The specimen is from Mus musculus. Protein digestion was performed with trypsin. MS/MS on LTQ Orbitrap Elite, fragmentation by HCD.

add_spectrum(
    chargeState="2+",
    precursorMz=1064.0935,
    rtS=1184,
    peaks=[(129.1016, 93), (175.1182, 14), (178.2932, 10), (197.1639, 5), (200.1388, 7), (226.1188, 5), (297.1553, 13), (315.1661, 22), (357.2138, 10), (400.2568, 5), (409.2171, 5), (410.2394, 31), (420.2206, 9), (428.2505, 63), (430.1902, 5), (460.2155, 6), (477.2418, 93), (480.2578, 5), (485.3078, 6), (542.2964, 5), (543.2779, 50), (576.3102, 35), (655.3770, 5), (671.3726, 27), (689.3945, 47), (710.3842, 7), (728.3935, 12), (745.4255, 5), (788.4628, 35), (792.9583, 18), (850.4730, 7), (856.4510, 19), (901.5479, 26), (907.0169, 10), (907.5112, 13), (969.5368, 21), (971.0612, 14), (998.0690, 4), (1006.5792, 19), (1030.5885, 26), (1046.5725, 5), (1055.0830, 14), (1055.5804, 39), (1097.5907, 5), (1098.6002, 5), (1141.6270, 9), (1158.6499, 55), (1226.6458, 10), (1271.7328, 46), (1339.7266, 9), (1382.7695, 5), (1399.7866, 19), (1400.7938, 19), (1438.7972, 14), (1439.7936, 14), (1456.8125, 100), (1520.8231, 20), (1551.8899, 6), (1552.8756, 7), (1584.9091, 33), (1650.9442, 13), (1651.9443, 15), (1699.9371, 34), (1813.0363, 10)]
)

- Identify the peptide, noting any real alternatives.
  DAKLDKGQIQEIVLVGGSTR (99%)

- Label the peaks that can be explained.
  175.1182: y1
200.1388: int. AK
297.1553: b3-H2O
315.1661: b3
357.2138: int. KLD
400.2568: a4
410.2394: b4-H2O
420.2206: y4
428.2505: b4
460.2155: y5-NH3
477.2418: y5
485.3078: int. KLDK
543.2779: b5
576.3102: y6
671.3726: b6
689.3945: y7
710.3842: b7-H2O
728.3935: b7
788.4628: y8
792.9583: y15^2
850.4730: y16^2
856.4510: b8
901.5479: y9
907.0169: y17^2
907.5112: y17^2 M+1
969.5368: b9
971.0612: y18^2
998.0690: y19-NH3^2
1006.5792: y19^2
1030.5885: y10
1055.0830: p-H2O^2
1055.5804: p-NH3^2
1097.5907: b10
1098.6002: b10 M+1
1141.6270: y11-NH3
1158.6499: y11
1226.6458: b11
1271.7328: y12
1339.7266: b12
1382.7695: y13-NH3
1399.7866: y13
1400.7938: y13 M+1
1438.7972: b13
1439.7936: y14-NH3
1456.8125: y14
1584.9091: y15
1650.9442: b15
1651.9443: b15 M+1
1699.9371: y16